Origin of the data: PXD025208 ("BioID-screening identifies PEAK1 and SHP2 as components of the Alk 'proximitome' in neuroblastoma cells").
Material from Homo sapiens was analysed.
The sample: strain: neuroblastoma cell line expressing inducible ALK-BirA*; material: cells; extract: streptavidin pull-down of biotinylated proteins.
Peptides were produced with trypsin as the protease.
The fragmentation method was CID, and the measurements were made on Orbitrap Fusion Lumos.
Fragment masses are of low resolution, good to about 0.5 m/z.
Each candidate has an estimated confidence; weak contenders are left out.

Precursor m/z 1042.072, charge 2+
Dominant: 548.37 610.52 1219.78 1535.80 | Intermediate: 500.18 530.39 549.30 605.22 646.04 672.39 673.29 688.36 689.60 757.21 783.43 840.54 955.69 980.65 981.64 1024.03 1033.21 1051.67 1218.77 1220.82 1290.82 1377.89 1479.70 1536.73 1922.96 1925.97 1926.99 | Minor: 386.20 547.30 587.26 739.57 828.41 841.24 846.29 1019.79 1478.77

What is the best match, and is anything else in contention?
1. (ac)-MTENSTSAPAAK(tmtpro)PK(tmtpro) [0.99]

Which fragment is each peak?
386.20 is b(3)-H2O+; 500.18 is b(4)-H2O+; 530.39 is y(2)-H2O+; 548.37 is y(2)+; 549.30 is y(2)+ isotope; 587.26 is b(5)-H2O+; 605.22 is b(5)+; 646.04 is y(7)++; 688.36 is b(6)-H2O+; 783.43 is y(10)++; 840.54 is y(11)++; 846.29 is b(8)-H2O+; 955.69 is y(13)++; 980.65 is y(3)+; 981.64 is y(3)+ isotope; 1033.21 is prec-H2O++; 1051.67 is y(4)+; 1219.78 is y(6)+; 1220.82 is y(6)+ isotope; 1290.82 is y(7)+; 1377.89 is y(8)+; 1478.77 is y(9)+; 1535.80 is b(12)+; 1536.73 is b(12)+ isotope

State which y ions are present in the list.
y2, y3, y4, y6, y7, y8, y9, y10, y11 and y13.